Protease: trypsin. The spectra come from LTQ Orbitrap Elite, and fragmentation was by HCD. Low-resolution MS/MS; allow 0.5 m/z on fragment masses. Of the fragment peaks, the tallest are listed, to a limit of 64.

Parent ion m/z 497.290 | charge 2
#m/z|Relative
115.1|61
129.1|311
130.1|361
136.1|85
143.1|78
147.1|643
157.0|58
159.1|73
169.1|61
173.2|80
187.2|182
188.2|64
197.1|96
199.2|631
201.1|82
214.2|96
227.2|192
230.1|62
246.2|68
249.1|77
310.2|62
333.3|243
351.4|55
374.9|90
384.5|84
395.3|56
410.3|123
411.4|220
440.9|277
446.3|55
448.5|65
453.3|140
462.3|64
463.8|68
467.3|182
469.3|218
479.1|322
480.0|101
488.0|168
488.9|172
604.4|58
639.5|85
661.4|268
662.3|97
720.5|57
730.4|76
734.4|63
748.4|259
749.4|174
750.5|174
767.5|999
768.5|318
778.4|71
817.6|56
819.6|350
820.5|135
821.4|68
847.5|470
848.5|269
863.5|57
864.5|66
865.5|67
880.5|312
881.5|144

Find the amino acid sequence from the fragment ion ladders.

For the precursor at m/z 497.290 in charge state 2+, the neutral mass is 992.565 Da.

Reading from the C-terminal end, the y series starts at water plus a proton (19.018):
y1 147.1: +128.1 = K/Q
y2 246.2: +99.1 = V
y3 333.3: +87.1 = S
y5 604.4: +271.1 = possibly D + R
y6 767.5: +163.1 = Y
y7 880.5: +113.0 = L/I
MH+ minus the last y ion: 113.1 = L/I

Beginning at a proton (1.007), read the b ions from the N-terminus:
b2 227.2: +226.2 = possibly E + P, or L/I + L/I
b(n) 661.4: +434.2 = a gap, not read here
b(n) 748.4: +87.0 = S
b(n) 847.5: +99.1 = V
Delta (MH+ - H2O - last b): 128.1 = K/Q

Putting the steps together: LLY[gap 271.1]SV(K/Q). This is not a full sequence. Any L could be I.

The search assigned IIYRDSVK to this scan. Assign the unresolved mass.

RD weighs 271.128, for the gap of 271.1.
Its calculated mass is 992.565 Da, and the precursor gives 992.565.

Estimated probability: 99%
Fragment matches: 129.1: y(1)-H2O, 136.1: Y immonium, 147.1: y(1), 199.2: a(2), 227.2: b(2), 246.2: y(2), 333.3: y(3), 374.9: b(6)++, 384.5: y(6)++, 440.9: y(7)++, 604.4: y(5), 661.4: b(5), 662.3: b(5) isotope, 720.5: a(6), 730.4: b(6)-H2O, 748.4: b(6), 767.5: y(6), 768.5: y(6) isotope, 847.5: b(7), 848.5: b(7) isotope, 863.5: y(7)-NH3, 880.5: y(7), 881.5: y(7) isotope